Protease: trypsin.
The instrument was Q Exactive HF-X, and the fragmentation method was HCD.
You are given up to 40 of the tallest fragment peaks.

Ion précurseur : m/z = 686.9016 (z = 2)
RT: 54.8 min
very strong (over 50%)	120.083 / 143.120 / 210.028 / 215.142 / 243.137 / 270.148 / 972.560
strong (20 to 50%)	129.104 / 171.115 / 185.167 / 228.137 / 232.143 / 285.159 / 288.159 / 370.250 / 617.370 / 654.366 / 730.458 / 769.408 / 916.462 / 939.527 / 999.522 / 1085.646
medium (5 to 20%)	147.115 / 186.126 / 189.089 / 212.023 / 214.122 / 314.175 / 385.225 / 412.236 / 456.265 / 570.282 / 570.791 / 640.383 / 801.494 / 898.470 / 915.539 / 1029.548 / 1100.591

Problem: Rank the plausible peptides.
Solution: STVIGNALANITAK, 0.99

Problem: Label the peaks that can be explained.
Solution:
147.115,y1
617.370,y6
730.458,y7
801.494,y8
915.539,y9
972.560,y10
1085.646,y11
189.089,b2
288.159,b3
129.104,y1-18
270.148,b3-18
285.159,internal IGN

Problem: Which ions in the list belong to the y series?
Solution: y1, y6, y7, y8, y9, y10 and y11.